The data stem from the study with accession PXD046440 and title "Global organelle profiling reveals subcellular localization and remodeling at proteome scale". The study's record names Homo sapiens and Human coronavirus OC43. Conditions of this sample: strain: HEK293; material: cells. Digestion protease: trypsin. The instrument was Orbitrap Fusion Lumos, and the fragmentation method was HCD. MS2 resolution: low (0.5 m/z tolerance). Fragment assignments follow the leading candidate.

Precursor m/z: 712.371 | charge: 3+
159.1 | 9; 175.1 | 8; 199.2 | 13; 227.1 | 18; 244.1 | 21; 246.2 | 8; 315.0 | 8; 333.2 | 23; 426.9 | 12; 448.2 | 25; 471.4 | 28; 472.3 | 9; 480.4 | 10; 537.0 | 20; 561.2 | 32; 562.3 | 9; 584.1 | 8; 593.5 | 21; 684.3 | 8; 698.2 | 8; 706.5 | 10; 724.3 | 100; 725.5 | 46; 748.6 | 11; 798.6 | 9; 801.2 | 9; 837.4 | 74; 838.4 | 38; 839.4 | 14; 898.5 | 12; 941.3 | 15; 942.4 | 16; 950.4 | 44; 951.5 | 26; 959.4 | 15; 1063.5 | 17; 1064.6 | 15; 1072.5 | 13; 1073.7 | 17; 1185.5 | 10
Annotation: 175.1 = y1, 246.2 = y2, 333.2 = y3, 448.2 = y4, 561.2 = y5, 724.3 = y6, 837.4 = y7, 950.4 = y8, 1063.5 = y9, 244.1 = b2, 315.0 = b3, 801.2 = b8, 959.4 = b10, 480.4 = b10^2, 1072.5 = b11, 537.0 = b11^2, 1185.5 = b12, 593.5 = b12^2, 942.4 = b10-NH3, 562.3 = y5 13C, 838.4 = y7 13C, 951.5 = y8 13C
What it could be:
1) DQANDGLSSALLILYLDSAR 99%
Elemental formula: C92H151N25O33
Theoretical neutral mass: 2134.0906 Da
Share of listed intensity explained: 68%
Backbone bonds with an ion: 13 of 19
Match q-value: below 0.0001
Species: Homo sapiens
Observed mass: 2134.091 Da